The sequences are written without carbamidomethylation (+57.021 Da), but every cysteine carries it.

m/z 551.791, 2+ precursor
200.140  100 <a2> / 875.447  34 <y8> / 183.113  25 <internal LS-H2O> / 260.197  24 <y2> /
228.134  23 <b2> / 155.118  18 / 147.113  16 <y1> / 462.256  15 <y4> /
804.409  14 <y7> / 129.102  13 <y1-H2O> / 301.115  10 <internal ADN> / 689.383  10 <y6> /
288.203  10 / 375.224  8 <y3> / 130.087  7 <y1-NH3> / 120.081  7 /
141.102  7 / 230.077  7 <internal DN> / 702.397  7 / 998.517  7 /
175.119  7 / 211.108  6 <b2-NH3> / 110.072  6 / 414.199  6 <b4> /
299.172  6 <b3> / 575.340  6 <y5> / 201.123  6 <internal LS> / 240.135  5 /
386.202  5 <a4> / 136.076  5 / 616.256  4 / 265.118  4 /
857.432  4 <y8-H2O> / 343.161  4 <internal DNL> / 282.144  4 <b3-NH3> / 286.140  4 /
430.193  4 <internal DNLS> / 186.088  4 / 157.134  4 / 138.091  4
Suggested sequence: NLADNLSDLK
Est. probability: 0.99
Close rivals: none
PTMs: none | Molecular formula: C46H79N13O18 | Monoisotopic mass: 1101.5666 Da | Share of listed intensity explained: 78%

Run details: The study covers Spodoptera frugiperda and Trichoplusia ni. Experimental condition: strain: Sf21; material: cells; extract: tryptic peptides, high pH reversed-phase prefractionated; method: MaxQuant Andromeda peak list, HCD FTMS. Digestion of the proteins employed trypsin. Note that fragments of known charge are reported as if singly charged.